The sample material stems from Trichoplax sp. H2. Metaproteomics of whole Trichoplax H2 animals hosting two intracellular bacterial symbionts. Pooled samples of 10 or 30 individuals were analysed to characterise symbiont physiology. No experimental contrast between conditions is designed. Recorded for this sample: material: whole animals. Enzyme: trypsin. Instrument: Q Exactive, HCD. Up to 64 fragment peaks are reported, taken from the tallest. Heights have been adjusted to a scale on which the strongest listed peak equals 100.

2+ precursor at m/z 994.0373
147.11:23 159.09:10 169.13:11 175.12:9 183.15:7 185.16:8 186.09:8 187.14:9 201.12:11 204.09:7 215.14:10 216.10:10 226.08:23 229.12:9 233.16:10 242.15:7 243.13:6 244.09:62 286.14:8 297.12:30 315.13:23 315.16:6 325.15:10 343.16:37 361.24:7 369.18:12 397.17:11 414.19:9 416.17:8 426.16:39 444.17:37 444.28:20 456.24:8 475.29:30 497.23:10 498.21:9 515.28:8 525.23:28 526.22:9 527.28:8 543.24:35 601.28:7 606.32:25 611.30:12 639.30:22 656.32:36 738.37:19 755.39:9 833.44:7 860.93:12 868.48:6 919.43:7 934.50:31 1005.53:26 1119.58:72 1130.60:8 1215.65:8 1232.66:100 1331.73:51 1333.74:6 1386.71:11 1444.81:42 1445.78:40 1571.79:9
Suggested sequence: EANEVLVLNATNLMNTIK
ID confidence: more likely than not
Alternative assignments: ENAEVLVLNATNLMNTIK, less likely
The peaks leave doubt about the order of one residue pair.
Precursor neutral mass: 1986.060 Da
Peak labels for the leading candidate: 147.11 -> y1, 186.09 -> int AN, 187.14 -> int TI-28, 201.12 -> int EV-28, 215.14 -> int TI, 216.10 -> int TN, 226.08 -> int NE-18, 229.12 -> int EV, 244.09 -> int NE, 297.12 -> b3-18, 315.13 -> b3, 325.15 -> int NEV-18, 343.16 -> int NEV, 361.24 -> y3, 414.19 -> int ANEV, 416.17 -> a4, 426.16 -> b4-18, 444.17 -> b4, 456.24 -> int NEVL, 475.29 -> y4, 525.23 -> b5-18, 526.22 -> b5-17, 543.24 -> b5, 606.32 -> y5, 639.30 -> b6-17, 656.32 -> b6, 738.37 -> b7-17, 755.39 -> b7, 868.48 -> b8, 934.50 -> y8, 1005.53 -> y9, 1119.58 -> y10, 1215.65 -> y11-17, 1232.66 -> y11, 1331.73 -> y12, 1444.81 -> y13